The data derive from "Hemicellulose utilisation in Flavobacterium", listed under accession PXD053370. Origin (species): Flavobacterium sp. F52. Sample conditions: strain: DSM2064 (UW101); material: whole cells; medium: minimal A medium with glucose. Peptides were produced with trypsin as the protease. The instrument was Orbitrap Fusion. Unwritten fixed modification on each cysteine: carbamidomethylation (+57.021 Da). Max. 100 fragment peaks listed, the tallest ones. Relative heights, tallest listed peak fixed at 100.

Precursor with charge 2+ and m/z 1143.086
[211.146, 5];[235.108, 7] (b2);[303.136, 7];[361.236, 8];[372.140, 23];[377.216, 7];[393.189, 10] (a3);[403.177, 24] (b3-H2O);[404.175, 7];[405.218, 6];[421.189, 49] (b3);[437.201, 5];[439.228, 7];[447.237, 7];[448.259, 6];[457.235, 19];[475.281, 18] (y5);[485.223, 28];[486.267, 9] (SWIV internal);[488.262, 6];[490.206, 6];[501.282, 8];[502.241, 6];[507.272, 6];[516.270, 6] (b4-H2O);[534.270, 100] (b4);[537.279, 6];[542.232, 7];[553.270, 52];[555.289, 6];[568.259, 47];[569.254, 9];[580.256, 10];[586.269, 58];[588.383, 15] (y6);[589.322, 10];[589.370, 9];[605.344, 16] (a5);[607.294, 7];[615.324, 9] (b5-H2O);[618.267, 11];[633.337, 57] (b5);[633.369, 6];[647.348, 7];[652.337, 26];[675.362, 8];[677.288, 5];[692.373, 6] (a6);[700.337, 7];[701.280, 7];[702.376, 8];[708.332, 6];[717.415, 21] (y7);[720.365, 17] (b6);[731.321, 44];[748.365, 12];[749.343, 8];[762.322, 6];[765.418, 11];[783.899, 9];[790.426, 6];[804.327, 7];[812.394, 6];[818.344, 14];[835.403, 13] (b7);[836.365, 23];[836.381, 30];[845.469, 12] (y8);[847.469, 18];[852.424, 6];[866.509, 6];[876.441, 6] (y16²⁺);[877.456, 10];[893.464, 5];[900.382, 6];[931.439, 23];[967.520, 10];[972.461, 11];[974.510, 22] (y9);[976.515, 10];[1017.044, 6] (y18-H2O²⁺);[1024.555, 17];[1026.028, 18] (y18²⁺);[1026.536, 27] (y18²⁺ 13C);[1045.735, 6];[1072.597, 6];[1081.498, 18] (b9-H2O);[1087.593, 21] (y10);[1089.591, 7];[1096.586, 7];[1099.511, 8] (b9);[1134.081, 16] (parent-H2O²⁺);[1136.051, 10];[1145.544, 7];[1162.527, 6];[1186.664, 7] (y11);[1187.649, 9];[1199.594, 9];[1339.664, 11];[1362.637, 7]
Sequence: FSWIVSDYTVLEQELGGITK
Confidence: 99%
Modified residues: none | Molecular formula: C106H161N23O33 | Theoretical neutral mass: 2284.1627 Da | Intensity explained: 38% | Bonds covered: 13 of 19 | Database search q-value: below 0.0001 | Neutral mass: 2284.157 Da